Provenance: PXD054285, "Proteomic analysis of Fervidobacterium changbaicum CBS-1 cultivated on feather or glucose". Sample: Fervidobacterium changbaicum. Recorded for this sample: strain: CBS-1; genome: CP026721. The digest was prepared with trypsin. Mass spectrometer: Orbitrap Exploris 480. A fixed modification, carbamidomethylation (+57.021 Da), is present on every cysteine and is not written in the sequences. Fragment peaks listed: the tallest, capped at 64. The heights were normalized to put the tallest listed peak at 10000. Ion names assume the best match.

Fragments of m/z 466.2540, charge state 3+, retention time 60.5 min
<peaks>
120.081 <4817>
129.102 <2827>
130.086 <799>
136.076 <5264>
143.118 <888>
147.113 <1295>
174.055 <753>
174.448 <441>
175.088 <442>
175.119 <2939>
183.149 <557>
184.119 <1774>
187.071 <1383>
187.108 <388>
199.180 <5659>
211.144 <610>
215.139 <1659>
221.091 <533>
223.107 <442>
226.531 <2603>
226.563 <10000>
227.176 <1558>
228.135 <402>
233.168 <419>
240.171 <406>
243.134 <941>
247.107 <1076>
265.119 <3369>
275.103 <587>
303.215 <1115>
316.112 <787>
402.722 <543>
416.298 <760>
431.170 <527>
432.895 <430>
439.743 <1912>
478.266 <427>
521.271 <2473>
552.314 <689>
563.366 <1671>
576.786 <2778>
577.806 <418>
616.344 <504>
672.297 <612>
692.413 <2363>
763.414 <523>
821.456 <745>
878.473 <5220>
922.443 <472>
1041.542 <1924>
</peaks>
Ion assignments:
  120.081 Imm-F
  136.076 Imm-Y
  175.119 y1
  187.071 int. GE
  199.180 a2
  215.139 int. IE-CO
  221.091 int. YG
  227.176 b2
  243.134 int. IE
  303.215 y2
  316.112 int. GEE
  402.722 y6-NH3(2+)
  416.298 y3
  439.743 y7(2+)
  521.271 y8(2+)
  563.366 y4
  576.786 y9-H2O(2+)
  692.413 y5
  821.456 y6
  878.473 y7
  1041.542 y8
Candidate: IIEYGEEFLKR
Probability: 0.99
Calculated mass: 1395.7398 Da | Error: +0.3 ppm | Cleavages seen: 9 of 10 | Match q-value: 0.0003 | From protein: Glycosyltransferase family 2 protein (CBS1_06790, A0ABX5QT46) | Taxon: Fervidobacterium changbaicum | Residues whose order the peaks leave open: none